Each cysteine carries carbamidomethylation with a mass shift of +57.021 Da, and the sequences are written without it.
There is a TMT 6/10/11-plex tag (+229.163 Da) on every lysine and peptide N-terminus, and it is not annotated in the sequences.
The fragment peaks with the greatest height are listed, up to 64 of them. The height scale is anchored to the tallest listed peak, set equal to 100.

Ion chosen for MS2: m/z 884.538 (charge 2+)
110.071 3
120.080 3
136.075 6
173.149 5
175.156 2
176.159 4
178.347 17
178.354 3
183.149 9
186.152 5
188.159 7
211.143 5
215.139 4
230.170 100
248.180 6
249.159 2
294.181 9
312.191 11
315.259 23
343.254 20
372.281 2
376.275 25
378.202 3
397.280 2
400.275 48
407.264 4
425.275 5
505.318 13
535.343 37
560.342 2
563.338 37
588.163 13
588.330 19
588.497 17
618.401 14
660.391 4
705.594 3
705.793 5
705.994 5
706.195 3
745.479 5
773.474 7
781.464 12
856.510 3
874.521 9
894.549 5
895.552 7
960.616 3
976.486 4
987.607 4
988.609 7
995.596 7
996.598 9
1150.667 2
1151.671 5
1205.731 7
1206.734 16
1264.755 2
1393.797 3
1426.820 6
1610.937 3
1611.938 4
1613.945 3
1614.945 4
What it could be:
* IGYPITLYLEK (50%)
* LGYPITLYLEK (50%)
I/L variants: identical fragment masses.
Ion assignments (top candidate):
  136.075 Imm-Y
  183.149 int. PI-CO
  211.143 int. PI
  215.139 int. IT
  230.170 tag ion
  294.181 int. PIT-H2O
  312.191 int. PIT
  315.259 a1+
  343.254 b1+
  372.281 a2+
  376.275 y1+
  378.202 int. TLY
  400.275 b2+
  425.275 int. PITL
  505.318 y2+
  535.343 a3+
  563.338 b3+
  618.401 y3+
  660.391 b4+
  745.479 a5+
  773.474 b5+
  781.464 y4+
  856.510 b6-H2O+
  874.521 b6+
  894.549 y5+
  987.607 b7+
  995.596 y6+
  996.598 y6+ iso1
  1150.667 b8+
  1205.731 y8+

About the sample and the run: Species listed for the study: Homo sapiens and Mus musculus. Sample conditions: material: patient-derived xenograft tumor; clinical group: ER-positive breast cancer; fraction: 04. The protease used was trypsin. The instrument was LTQ Orbitrap, and the fragmentation method was HCD.